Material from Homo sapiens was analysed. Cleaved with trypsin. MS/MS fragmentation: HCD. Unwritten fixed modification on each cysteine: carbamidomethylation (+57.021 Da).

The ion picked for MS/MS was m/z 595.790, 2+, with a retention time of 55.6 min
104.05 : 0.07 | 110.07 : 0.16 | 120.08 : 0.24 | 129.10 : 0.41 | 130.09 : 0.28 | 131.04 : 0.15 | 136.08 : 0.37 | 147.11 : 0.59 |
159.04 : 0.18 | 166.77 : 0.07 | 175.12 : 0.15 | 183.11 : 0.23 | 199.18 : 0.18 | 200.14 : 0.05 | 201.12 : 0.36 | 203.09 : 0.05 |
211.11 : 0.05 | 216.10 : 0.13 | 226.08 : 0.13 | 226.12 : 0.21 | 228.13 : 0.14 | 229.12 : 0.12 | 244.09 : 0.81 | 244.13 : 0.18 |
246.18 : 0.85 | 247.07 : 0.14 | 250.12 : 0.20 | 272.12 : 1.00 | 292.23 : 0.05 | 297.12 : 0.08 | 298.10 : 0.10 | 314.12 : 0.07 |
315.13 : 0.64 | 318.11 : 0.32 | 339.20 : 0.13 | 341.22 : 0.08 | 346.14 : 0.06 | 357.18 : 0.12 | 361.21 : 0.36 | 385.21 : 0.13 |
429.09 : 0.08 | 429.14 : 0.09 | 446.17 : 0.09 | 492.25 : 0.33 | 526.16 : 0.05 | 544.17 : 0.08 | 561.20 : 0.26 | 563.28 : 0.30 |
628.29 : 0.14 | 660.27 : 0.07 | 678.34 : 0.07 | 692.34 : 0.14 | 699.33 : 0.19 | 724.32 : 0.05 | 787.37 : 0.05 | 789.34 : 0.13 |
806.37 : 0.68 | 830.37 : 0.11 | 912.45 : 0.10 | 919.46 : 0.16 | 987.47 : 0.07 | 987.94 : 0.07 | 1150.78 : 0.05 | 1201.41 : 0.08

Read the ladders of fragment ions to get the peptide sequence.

Given a precursor m/z of 595.790 and a charge of 2+, the neutral mass equals 1189.565 Da.

In the y series, reading runs from the C-terminus and begins at water plus a proton (19.018):
y1 147.11: +128.09 = K
y2 246.18: +99.07 = V
y3 361.21: +115.03 = D
y4 492.25: +131.04 = M
y5 563.28: +71.03 = A
y7 806.37: +243.09 = a gap that may be D + Q, or E + N, or G + W (this step gives no order)
y8 919.46: +113.09 = L/I
Delta (MH+ - last y): 271.11 = a gap that may be D + R (this step gives no order)

From the N-terminus, the b series, with one proton (1.007) as its origin:
b1 159.04: +158.03 = D with the terminal +43.01
b2 272.12: +113.08 = L/I
b3 385.21: +113.09 = L/I
b5 628.29: +243.08 = a gap that may be D + Q, or E + N (this step gives no order)
b6 699.33: +71.04 = A
b7 830.37: +131.04 = M
Mass difference, last b ion to MH+ minus H2O: 342.19 = a gap that may be R + W (this step gives no order)

Sequence with mass gaps: [Carbamyl]-DLL{243.08}AMDVK. L is written for L/I.

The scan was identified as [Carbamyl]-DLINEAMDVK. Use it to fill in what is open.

243.08 Da is NE, whose residues add up to 243.086.
Whole peptide: calculated 1189.565 Da, measured 1189.565.

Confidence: confident, 99%
Fragment assignments: 147.11 y1 | 246.18 y2 | 361.21 y3 | 492.25 y4 | 563.28 y5 | 806.37 y7 | 919.46 y8 | 159.04 b1 | 272.12 b2 | 385.21 b3 | 628.29 b5 | 699.33 b6 | 830.37 b7 | 129.10 y1-18 | 130.09 y1-17 | 789.34 y7-17 | 131.04 a1 | 244.13 a2 | 200.14 IN-28 internal | 203.09 AM internal | 216.10 NE-28 internal | 226.08 NE-18 internal | 228.13 IN internal | 244.09 NE internal | 247.07 MD internal | 297.12 NEA-18 internal | 315.13 NEA internal | 318.11 AMD internal | 341.22 LIN internal | 346.14 MDV internal | 357.18 INE internal | 446.17 NEAM internal | 104.05 imm M